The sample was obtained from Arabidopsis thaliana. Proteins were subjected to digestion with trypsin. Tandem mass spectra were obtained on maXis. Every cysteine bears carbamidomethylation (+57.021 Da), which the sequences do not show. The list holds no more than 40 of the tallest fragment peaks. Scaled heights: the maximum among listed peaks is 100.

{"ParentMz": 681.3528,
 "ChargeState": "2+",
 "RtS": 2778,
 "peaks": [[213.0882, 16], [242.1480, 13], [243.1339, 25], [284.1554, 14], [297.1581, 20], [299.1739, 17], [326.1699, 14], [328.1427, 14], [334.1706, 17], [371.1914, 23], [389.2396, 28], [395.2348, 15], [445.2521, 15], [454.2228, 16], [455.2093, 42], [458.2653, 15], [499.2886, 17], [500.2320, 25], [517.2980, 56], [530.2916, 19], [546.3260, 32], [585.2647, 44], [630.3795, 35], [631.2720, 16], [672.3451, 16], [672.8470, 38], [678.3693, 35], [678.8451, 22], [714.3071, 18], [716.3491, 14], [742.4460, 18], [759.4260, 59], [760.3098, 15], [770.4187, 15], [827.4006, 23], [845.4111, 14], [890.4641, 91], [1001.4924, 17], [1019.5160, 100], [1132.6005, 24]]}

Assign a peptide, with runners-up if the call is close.
1) QTLEMEIQELK (99%)

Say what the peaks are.
213.09 [b(2)-NH3], 242.15 [int IQ], 243.13 [int LE], 326.17 [b(3)-NH3], 371.19 [int EIQ], 389.24 [y(3)], 454.22 [b(4)-H2O], 455.21 [b(4)-NH3], 499.29 [y(4)-H2O], 500.23 [int EIQE], 517.30 [y(4)], 585.26 [b(5)-H2O], 630.38 [y(5)], 672.35 [prec-H2O^2], 672.85 [prec-NH3^2], 714.31 [b(6)-H2O], 759.43 [y(6)], 827.40 [b(7)-H2O], 845.41 [b(7)], 890.46 [y(7)], 1001.49 [y(8)-H2O], 1019.52 [y(8)], 1132.60 [y(9)]

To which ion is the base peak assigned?
The m/z 1019.5160 peak is y(8), meaning the last 8 residues (EMEIQELK), charge 1+.

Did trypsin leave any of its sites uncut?
Missed sites: 0.

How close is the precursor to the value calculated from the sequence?
The error is +0.2 ppm relative to the theoretical m/z of 681.3527.